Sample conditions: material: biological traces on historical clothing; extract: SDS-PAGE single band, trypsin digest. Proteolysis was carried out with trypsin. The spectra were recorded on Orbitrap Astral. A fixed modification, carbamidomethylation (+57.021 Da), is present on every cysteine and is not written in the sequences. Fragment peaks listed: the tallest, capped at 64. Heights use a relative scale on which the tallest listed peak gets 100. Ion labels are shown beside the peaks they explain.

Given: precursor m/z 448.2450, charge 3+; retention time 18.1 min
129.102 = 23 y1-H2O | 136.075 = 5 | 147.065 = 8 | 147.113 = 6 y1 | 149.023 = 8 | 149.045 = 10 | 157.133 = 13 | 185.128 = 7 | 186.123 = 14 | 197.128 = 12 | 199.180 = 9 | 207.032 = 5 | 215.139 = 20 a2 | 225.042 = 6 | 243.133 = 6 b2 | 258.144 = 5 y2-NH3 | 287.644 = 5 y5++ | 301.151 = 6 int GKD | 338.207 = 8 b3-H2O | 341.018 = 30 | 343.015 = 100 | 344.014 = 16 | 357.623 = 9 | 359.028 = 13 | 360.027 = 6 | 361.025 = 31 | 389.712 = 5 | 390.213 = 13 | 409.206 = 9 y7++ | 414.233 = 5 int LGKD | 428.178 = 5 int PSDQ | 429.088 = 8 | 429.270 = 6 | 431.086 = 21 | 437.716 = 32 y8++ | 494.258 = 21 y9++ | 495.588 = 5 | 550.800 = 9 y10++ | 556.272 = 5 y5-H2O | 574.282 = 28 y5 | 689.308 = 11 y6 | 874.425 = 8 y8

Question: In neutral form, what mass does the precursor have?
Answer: Neutral mass: 1341.713 Da; formula: (m/z − 1.00728) × 3.

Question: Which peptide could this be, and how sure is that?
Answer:
1. ELLLGKDPSDQK (prob. 99%)

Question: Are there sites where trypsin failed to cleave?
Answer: 1 (after K6).

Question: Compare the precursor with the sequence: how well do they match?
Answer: Calc. m/z 448.2453, error -0.6 ppm.

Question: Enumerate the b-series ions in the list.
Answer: b2.

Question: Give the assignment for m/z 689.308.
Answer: Peak m/z 689.308 -> y6: the last 6 residues (DPSDQK), charge 1+.